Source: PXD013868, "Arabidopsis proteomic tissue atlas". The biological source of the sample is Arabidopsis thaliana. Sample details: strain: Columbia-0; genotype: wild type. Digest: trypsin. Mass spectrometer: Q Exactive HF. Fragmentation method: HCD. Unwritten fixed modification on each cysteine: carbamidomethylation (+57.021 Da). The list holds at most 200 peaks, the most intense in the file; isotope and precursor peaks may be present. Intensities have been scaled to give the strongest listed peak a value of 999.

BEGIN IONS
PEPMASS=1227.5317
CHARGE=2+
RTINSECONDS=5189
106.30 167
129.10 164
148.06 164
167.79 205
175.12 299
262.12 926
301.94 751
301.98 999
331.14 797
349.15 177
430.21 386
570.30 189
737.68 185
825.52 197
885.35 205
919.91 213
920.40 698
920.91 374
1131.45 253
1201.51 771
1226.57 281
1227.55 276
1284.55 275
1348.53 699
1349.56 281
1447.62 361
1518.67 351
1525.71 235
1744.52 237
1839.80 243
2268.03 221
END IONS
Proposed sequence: NFSVNSESAAVM[+15.9949]ANDDTDTFFR
Chance of being right: 90%
Modifications: oxidation on M12; Elemental formula: C103H152N28O40S; Error: +1.9 ppm; Protein: Myosin-4 protein (DUF641) (At2g45260, O22146); Position in protein: 255-276; Neutral mass: 2453.049 Da
Annotated peaks:
y1: 175.12
b2: 262.12
b3-H2O: 331.14
b3: 349.15
b4-H2O: 430.21
y4: 570.30
y10: 1201.51
y11-CH4SO: 1284.55
y12: 1447.62